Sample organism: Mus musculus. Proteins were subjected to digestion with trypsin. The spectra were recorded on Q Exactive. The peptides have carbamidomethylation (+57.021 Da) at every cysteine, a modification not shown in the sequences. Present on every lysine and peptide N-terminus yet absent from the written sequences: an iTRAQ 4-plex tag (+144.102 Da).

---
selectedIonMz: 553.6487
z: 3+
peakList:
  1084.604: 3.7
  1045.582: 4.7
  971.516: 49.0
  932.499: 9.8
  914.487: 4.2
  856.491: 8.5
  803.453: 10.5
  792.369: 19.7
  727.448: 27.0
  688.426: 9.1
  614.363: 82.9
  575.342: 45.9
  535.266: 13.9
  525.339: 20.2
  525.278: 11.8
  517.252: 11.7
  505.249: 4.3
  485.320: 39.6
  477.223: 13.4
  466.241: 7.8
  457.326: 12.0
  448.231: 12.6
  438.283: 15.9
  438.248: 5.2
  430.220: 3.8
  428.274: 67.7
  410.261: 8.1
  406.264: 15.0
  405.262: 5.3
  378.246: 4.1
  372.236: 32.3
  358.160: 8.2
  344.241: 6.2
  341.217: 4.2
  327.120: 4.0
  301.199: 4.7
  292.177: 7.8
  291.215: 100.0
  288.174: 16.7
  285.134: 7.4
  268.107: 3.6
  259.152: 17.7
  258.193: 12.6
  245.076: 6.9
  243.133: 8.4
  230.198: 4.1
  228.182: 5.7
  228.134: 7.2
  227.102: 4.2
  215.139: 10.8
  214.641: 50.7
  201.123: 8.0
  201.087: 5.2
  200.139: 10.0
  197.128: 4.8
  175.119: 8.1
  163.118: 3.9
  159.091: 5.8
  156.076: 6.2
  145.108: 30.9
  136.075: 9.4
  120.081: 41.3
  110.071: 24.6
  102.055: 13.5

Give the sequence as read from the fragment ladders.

Charge 3+ and m/z 553.6487 put the neutral mass of the precursor at 1657.924 Da.

y ladder, starting at 19.018 for water plus a proton, read from the C-terminus:
y1 291.215: +272.197 = K(+144.10)
y2 428.274: +137.059 = H
y3 575.342: +147.068 = F
y4 688.426: +113.084 = L/I
y5 803.453: +115.027 = D
y6 932.499: +129.046 = E
y7 1045.582: +113.083 = L/I
Step from the final y ion to the whole peptide (MH+): 613.35 = unidentified residues

For the b series, read from the N-terminus and start from a proton (1.007):
b1 259.152: +258.145 = N with the terminal +144.10
b2 372.236: +113.084 = L/I
b3 485.320: +113.084 = L/I
b4 614.363: +129.043 = E
b5 727.448: +113.085 = L/I
b6 856.491: +129.043 = E
b7 971.516: +115.025 = D
b8 1084.604: +113.088 = L/I
(MH+ - H2O) less the final b ion: 556.32 = unidentified residues

The assignment is NLLEIEDIFHK, and calculation gives its mass as 1657.928 Da. The masses do not tell L from I, so that choice is not read from the ladders.

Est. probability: 0.99
Labelled peaks: 291.215 y1; 614.363 b4; 428.274 y2; 214.641 y2++; 971.516 b7; 575.342 y3; 120.081 F immonium; 485.320 b3; 372.236 b2; 145.108 cleaved tag; 727.448 b5; 110.071 H immonium; 259.152 b1; 288.174 y3++; 102.055 E immonium; 457.326 a3; 215.139 internal LE-CO; 803.453 y5; 932.499 y6; 688.426 y4; 856.491 b6; 243.133 internal LE; 358.160 internal IED; 410.261 y2-H2O; 285.134 internal FH; 245.076 internal ED; 344.241 a2; 1045.582 y7; 914.487 y6-H2O; 1084.604 b8